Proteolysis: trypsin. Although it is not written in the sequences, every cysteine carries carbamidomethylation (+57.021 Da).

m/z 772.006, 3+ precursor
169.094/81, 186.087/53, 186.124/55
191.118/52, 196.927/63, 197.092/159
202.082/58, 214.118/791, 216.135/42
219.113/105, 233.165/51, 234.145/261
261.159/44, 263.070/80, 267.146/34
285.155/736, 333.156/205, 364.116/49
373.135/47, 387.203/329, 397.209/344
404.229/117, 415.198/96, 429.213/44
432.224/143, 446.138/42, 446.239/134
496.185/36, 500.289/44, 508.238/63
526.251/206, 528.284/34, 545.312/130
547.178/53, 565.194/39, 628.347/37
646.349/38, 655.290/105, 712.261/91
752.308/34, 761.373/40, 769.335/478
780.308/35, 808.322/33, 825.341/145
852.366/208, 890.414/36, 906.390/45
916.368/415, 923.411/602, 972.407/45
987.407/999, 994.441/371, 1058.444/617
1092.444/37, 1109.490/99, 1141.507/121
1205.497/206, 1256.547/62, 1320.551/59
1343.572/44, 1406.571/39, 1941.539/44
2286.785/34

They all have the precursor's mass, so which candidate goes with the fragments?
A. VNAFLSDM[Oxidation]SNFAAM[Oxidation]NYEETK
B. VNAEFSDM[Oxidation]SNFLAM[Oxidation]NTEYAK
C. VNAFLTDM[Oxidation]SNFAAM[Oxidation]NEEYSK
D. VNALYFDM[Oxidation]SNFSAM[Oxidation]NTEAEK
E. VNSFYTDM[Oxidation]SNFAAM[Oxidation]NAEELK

C, which is VNAFLTDM[Oxidation]SNFAAM[Oxidation]NEEYSK. The matched b and y ions number 4 for A, 2 for B, 18 for C, 2 for D and 2 for E.

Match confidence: 99%
Marked peaks:
| m/z | ion |
|---|---|
| 234.145 | y2+ |
| 397.209 | y3+ |
| 526.251 | y4+ |
| 655.290 | y5+ |
| 769.335 | y6+ |
| 916.368 | y7+ |
| 987.407 | y8+ |
| 1058.444 | y9+ |
| 1205.497 | y10+ |
| 1406.571 | y12+ |
| 214.118 | b2+ |
| 285.155 | b3+ |
| 432.224 | b4+ |
| 545.312 | b5+ |
| 646.349 | b6+ |
| 761.373 | b7+ |
| 1109.490 | b10+ |
| 1256.547 | b11+ |
| 216.135 | y2-H2O+ |
| 508.238 | y4-H2O+ |
| 752.308 | y6-NH3+ |
| 852.366 | y7-CH4SO+ |
| 923.411 | y8-CH4SO+ |
| 994.441 | y9-CH4SO+ |
| 1141.507 | y10-CH4SO+ |
| 197.092 | b2-NH3+ |
| 267.146 | b3-H2O+ |
| 415.198 | b4-NH3+ |
| 528.284 | b5-NH3+ |
| 628.347 | b6-H2O+ |
| 890.414 | b8-H2O+ |
| 186.124 | a2+ |
| 404.229 | a4+ |
| 186.087 | int. NA |
| 191.118 | int. AF-CO |
| 202.082 | int. SN |
| 219.113 | int. AF |
| 233.165 | int. FL-CO |
| 261.159 | int. FL |
| 263.070 | int. DM[Oxidation] |
| 333.156 | int. NAF |
| 364.116 | int. TDM[Oxidation] |
| 373.135 | int. NEE |
| 446.239 | int. NAFL |
| 496.185 | int. M[Oxidation]SNF |